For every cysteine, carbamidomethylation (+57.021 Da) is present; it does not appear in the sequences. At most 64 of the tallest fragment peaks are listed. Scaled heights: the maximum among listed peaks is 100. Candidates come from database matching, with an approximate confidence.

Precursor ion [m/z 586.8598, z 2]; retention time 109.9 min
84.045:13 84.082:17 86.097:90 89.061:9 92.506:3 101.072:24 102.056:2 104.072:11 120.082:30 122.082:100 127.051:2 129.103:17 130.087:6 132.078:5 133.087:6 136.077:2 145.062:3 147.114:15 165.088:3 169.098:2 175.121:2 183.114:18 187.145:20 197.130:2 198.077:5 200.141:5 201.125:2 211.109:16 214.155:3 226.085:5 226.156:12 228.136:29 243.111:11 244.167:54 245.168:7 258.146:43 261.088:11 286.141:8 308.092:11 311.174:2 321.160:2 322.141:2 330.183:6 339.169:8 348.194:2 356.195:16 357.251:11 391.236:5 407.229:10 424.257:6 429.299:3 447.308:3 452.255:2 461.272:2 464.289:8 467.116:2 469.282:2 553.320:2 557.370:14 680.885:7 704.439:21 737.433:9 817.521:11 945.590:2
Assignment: LNQLFSLLPK, 99%
PTMs: none
Formula: C56H93N13O14
Mass error: +7.3 ppm
Matched intensity: 60%
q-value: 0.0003
Stretches of unproven order: L1-N2, S6-L7
Fragment assignments:
  86.097 imm(L/I)
  244.167 y2
  120.082 imm(F)
  228.136 b2
  101.072 imm(Q)
  704.439 y6
  183.114 internal-SL-H2O
  84.082 imm(K-NH3)
  129.103 y1-H2O
  211.109 b2-NH3
  356.195 b3
  147.114 y1
  557.370 y5
  84.045 imm(Q-NH3)
  226.156 y2-H2O
  243.111 internal-NQ
  357.251 y3
  817.521 y7
  464.289 y8-H2O++
  339.169 b3-NH3
  245.168 y2 13C
  130.087 y1-NH3
  330.183 internal-LFS-H2O
  200.141 a2
  945.590 y8
  201.125 internal-SL
  348.194 internal-LFS
  469.282 b4
  452.255 b4-NH3

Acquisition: Species in the dataset: Ixodes scapularis and Oryctolagus cuniculus. Peptides were produced with trypsin as the protease. Mass spectrometer: Q Exactive HF.